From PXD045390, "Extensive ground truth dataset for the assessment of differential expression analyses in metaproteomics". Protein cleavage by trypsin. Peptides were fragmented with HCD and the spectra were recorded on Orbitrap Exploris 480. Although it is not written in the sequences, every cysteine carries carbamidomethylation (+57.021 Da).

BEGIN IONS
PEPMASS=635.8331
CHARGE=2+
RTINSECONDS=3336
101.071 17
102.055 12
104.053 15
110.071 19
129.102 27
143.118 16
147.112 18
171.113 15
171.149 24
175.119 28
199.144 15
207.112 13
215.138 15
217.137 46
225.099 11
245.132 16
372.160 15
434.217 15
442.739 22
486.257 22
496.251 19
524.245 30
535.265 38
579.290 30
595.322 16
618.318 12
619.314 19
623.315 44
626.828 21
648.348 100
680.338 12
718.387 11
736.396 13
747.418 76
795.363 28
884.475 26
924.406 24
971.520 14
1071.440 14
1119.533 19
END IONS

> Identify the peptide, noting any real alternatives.
LGESHVLTAMGR (prob. 99%)

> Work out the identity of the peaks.
102.055 imm. E | 104.053 imm. M | 110.071 imm. H | 143.118 a2 | 171.113 b2 | 175.119 y1 | 215.138 int(LT) | 225.099 int(SH) | 434.217 y4 | 442.739 y8^2 | 486.257 y9^2 | 496.251 a5 | 524.245 b5 | 535.265 y5 | 579.290 y11^2 | 595.322 a6 | 623.315 b6 | 626.828 p-18^2 | 648.348 y6 | 718.387 b7-18 | 736.396 b7 | 747.418 y7 | 884.475 y8